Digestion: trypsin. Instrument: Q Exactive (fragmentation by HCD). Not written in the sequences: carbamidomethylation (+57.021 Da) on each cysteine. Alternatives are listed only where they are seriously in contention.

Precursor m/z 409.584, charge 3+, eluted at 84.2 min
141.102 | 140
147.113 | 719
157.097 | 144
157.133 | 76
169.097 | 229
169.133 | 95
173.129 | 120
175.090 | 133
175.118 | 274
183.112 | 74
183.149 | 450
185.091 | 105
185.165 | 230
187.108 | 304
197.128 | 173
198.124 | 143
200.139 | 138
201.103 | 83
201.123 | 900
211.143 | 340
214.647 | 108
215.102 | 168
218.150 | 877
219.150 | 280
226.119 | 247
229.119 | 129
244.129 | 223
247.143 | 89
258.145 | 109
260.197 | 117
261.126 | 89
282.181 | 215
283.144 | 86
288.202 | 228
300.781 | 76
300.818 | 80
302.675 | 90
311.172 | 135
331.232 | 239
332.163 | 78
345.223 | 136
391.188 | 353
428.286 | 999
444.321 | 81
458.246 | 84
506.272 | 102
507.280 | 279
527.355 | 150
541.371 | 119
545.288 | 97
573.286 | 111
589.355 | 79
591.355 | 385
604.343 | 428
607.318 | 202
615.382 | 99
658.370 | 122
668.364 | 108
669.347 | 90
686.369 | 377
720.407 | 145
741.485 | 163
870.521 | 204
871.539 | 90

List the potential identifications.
{"IN[+0.9840]KESLLPIAK": "fairly high, 95%"}

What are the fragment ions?
y4 428.29; a2 201.12; y2 218.15; y1 147.11; b6 686.37; y3 331.23; int. PIA 282.18; y8 870.52; y7 741.49; y2-H2O 200.14; b2 229.12; y5 541.37; b5 573.29; y4^2 214.65; b6-H2O 668.36; b6-NH3 669.35

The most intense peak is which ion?
The ion y4 accounts for m/z 428.286: the last 4 residues (PIAK), charge 1+.